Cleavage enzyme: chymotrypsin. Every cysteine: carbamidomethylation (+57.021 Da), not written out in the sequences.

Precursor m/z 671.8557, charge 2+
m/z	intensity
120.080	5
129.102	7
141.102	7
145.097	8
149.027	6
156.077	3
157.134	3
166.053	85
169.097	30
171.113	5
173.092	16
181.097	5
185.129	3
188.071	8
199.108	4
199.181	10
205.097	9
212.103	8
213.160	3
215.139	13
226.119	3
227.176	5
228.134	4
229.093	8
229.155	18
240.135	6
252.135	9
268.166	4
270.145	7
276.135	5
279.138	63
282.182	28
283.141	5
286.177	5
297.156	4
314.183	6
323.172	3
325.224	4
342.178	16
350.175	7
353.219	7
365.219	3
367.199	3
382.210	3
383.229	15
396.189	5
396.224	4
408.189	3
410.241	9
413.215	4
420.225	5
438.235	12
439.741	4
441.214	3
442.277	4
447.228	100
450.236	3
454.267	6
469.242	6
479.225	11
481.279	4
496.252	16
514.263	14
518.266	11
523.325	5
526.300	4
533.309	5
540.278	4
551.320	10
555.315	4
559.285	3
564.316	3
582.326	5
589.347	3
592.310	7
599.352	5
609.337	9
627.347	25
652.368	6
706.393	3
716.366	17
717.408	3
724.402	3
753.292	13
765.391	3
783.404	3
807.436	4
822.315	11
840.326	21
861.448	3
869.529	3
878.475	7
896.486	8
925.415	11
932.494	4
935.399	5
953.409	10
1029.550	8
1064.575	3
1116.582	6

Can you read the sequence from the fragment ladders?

Precursor m/z 671.8557, charge 2+, neutral mass 1341.697 Da.

Stepping through the y ions from the C-terminus, beginning from water plus a proton (19.018):
y1 166.053: +147.035 = M(+15.99)
y2 279.138: +113.085 = L/I
y3 350.175: +71.037 = A
y4 447.228: +97.053 = P
y5 518.266: +71.038 = A
y7 716.366: +198.100 = a gap that could be P + T
Remainder from the last y ion to MH+: 626.34 = an open gap

b series, N-terminal end first, starting from the mass of a proton (1.007):
b2 173.092: +172.085 = a gap that could be A + T
b3 286.177: +113.085 = L/I
b? 514.263: +228.086 = a gap that could be M + P, or N + N
b? 627.347: +113.084 = L/I
b? 724.402: +97.055 = P
b? 896.486: +172.084 = a gap that could be A + T
b? 1064.575: +168.089 = a gap that could be A + P
Beyond the last b ion, up to the whole peptide (MH+, less water): 260.12 = a gap that could be L/I + M(+15.99), or P + Y

Between the cleavages of b 724.402 and y 518.266, by the precursor mass: 101.04 = T

Sequence with mass gaps: [172.085 Da]L[228.086 Da]LPTAPALM[Oxidation]. Mass does not tell L from I, so L stands for either.

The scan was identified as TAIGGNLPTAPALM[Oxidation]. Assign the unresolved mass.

Gap 172.085 -> TA (172.085)
Gap 228.086 -> GGN (228.086)
Its calculated mass is 1341.696 Da, and the precursor gives 1341.697.

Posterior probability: 0.99
Labelled peaks: 447.228 [y4], 166.053 [y1], 279.138 [y2], 169.097 [internal-AP], 282.182 [internal-PAL], 627.347 [b7], 716.366 [y7], 173.092 [b2], 342.178 [internal-IGGN], 496.252 [b6-H2O], 383.229 [y4-CH4SO], 514.263 [b6], 215.139 [y2-CH4SO], 438.235 [internal-PTAPA], 518.266 [y5], 551.320 [internal-PTAPAL], 609.337 [b7-H2O], 252.135 [internal-PTA-H2O], 896.486 [b10], 145.097 [a2], 229.093 [internal-GGN], 270.145 [internal-PTA], 141.102 [internal-AP-CO], 878.475 [b10-H2O], 350.175 [y3], 353.219 [internal-APAL], 454.267 [y5-CH4SO], 240.135 [internal-APA], 652.368 [y7-CH4SO], 599.352 [a7], 181.097 [internal-PT-H2O], 286.177 [b3], 171.113 [internal-IG], 228.134 [internal-NL], 268.166 [b3-H2O], 199.108 [internal-PT], 555.315 [y6-CH4SO], 807.436 [b9-H2O], 706.393 [b8-H2O], 157.134 [internal-AI-CO], 724.402 [b8], 367.199 [internal-PTAP], 1064.575 [b12], 382.210 [b5-H2O], 185.129 [internal-AI]